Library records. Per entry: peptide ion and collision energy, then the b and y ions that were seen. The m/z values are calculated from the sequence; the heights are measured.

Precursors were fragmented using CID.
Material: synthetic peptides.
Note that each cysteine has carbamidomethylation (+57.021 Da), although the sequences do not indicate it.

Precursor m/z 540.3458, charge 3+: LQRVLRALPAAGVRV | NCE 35
187.1315 1 = y3(2+)
242.1499 3 = b2
249.1634 1 = b4(2+)
251.1608 1 = y5(2+)
274.1874 1 = y2
286.6794 1 = y6(2+)
305.7054 1 = b5(2+)
335.2057 15 = y7(2+)
373.2558 1 = y3
383.7560 35 = b6(2+)
398.2510 6 = b3
419.2745 13 = b7(2+)
427.2664 3 = y9(2+)
430.2773 8 = y4
475.8165 18 = b8(2+)
497.3195 7 = b4
501.3144 100 = y5
524.3429 3 = b9(2+)
559.8615 10 = b10(2+)
561.8589 11 = y11(2+)
572.3515 13 = y6
595.3800 15 = b11(2+)
610.4035 5 = b5
611.3931 24 = y12(2+)
623.8907 52 = b12(2+)
669.4042 81 = y7
673.4250 47 = b13(2+)
689.4437 2 = y13(2+)
751.4755 3 = b14(2+)
753.4730 2 = y14(2+)
766.5046 1 = b6
782.4883 8 = y8
837.5417 1 = b7
853.5254 12 = y9
950.6258 1 = b8
1189.7528 1 = b11
1221.7791 1 = y12
1246.7743 1 = b12

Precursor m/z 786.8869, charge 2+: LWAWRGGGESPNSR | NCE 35
262.1510 3 = y2
300.1707 17 = b2
371.2078 9 = b3
373.6750 1 = y7(2+)
376.1939 1 = y3
402.1858 2 = y8(2+)
414.2192 3 = b7(2+)
473.2467 18 = y4
507.2512 1 = b9(2+)
508.7470 5 = y10(2+)
550.7672 1 = b10(2+)
557.2871 5 = b4
560.2787 100 = y5
599.2936 2 = b11(2+)
601.7867 6 = y11(2+)
637.3052 13 = y12(2+)
656.3151 3 = b12(2+)
689.3213 3 = y6
699.8311 4 = b13(2+)
713.3882 37 = b5
730.3449 11 = y13(2+)
746.3428 14 = y7
770.4097 14 = b6
803.3642 11 = y8
827.4311 6 = b7
860.3857 81 = y9
884.4526 9 = b8
1013.4952 99 = b9
1016.4868 2 = y10
1100.5272 30 = b10
1197.5800 1 = b11
1202.5662 1 = y11
1273.6033 3 = y12
1311.6229 7 = b12
1398.6549 10 = b13
1459.6825 1 = y13

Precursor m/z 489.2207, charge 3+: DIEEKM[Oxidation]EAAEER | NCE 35
175.1190 9 = y1
217.1057 1 = y3(2+)
229.1183 15 = b2
252.6243 2 = y4(2+)
288.1428 2 = y5(2+)
304.1616 10 = y2
308.1529 1 = b5(2+)
352.6641 5 = y6(2+)
358.1609 5 = b3
426.1818 12 = y7(2+)
433.2041 18 = y3
446.1919 14 = b7(2+)
481.7104 100 = b8(2+)
487.2035 1 = b4
504.2412 16 = y4
517.2289 4 = b9(2+)
554.7506 4 = y9(2+)
575.2784 5 = y5
581.7502 2 = b10(2+)
615.2985 4 = b5
646.2715 25 = b11(2+)
704.3210 5 = y6
762.3339 2 = b6
851.3564 4 = y7
891.3764 1 = b7
962.4135 1 = b8
979.4513 1 = y8

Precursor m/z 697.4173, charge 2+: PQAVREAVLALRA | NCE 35
226.1186 11 = b2
246.1561 3 = y2
297.1557 13 = b3
341.1876 2 = b6(2+)
357.2371 1 = y7(2+)
359.2401 7 = y3
376.7061 7 = b7(2+)
396.2242 7 = b4
426.2403 9 = b8(2+)
430.2773 10 = y4
482.7823 18 = b9(2+)
499.8089 6 = y9(2+)
518.3009 20 = b10(2+)
543.3613 16 = y5
549.3431 10 = y10(2+)
552.3253 17 = b5
574.8430 3 = b11(2+)
584.8617 17 = y11(2+)
642.4297 17 = y6
648.8909 13 = y12(2+)
652.8935 100 = b12(2+)
681.3679 23 = b6
713.4669 31 = y7
752.4050 11 = b7
842.5094 38 = y8
851.4734 31 = b8
964.5574 36 = b9
998.6105 2 = y9
1035.5946 35 = b10
1097.6790 1 = y10
1148.6786 21 = b11
1168.7161 1 = y11
1296.7747 1 = y12

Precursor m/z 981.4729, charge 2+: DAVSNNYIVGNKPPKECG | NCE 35
286.1397 1 = b3
365.1125 1 = y3
373.1718 1 = b4
487.2147 1 = b5
493.2075 2 = y4
543.2740 1 = y10(2+)
590.2603 9 = y5
601.2576 2 = b6
638.3200 1 = b12(2+)
681.3477 1 = y12(2+)
686.8464 1 = b13(2+)
687.3130 100 = y6
735.3728 1 = b14(2+)
738.3692 3 = y13(2+)
764.3210 8 = b7
795.3907 5 = y14(2+)
799.4203 2 = b15(2+)
815.4080 17 = y7
838.9067 20 = y15(2+)
863.9416 12 = b16(2+)
877.4050 7 = b8
888.4409 11 = y16(2+)
923.9595 31 = y17(2+)
929.4509 8 = y8
943.9569 6 = b17(2+)
986.4724 7 = y9
1033.4949 3 = b10
1085.5408 35 = y10
1147.5378 4 = b11
1198.6249 21 = y11
1275.6328 4 = b12
1361.6882 6 = y12
1372.6855 4 = b13
1469.7383 1 = b14
1475.7311 3 = y13
1589.7740 2 = y14
1597.8333 1 = b15
1676.8060 3 = y15
1726.8759 1 = b16
1775.8745 1 = y16

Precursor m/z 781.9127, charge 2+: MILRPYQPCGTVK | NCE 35
245.1318 2 = b2
246.1812 4 = y2
331.1705 1 = y6(2+)
347.2289 2 = y3
358.2159 2 = b3
387.7202 1 = b6(2+)
395.1998 1 = y7(2+)
404.2504 8 = y4
476.7315 3 = y8(2+)
500.2758 2 = b8(2+)
514.3170 17 = b4
525.2579 2 = y9(2+)
564.2810 4 = y5
580.2912 5 = b9(2+)
603.3084 7 = y10(2+)
608.8019 5 = b10(2+)
611.3698 1 = b5
659.3257 11 = b11(2+)
659.8505 11 = y11(2+)
661.3338 39 = y6
708.8600 5 = b12(2+)
716.3925 4 = y12(2+)
774.4331 100 = b6
789.3923 1 = y7
902.4917 69 = b7
952.4557 2 = y8
999.5444 3 = b8
1049.5084 24 = y9
1159.5751 6 = b9
1205.6095 3 = y10
1216.5966 5 = b10
1317.6442 11 = b11
1318.6936 6 = y11
1416.7126 14 = b12
1431.7777 1 = y12

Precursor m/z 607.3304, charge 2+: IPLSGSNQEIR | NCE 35
175.1190 1 = y1
211.1441 6 = b2
288.2030 10 = y2
324.2282 3 = b3
330.1772 1 = y5(2+)
373.6932 1 = y6(2+)
402.2039 1 = y7(2+)
411.2602 3 = b4
417.2456 2 = y3
445.7200 2 = y8(2+)
468.2816 1 = b5
502.2620 4 = y9(2+)
545.3042 2 = y4
550.7884 100 = y10(2+)
555.3137 1 = b6
659.3471 3 = y5
669.3566 1 = b7
746.3792 5 = y6
797.4152 1 = b8
803.4006 19 = y7
890.4326 38 = y8
926.4578 7 = b9
1003.5167 18 = y9
1039.5419 2 = b10
1100.5695 3 = y10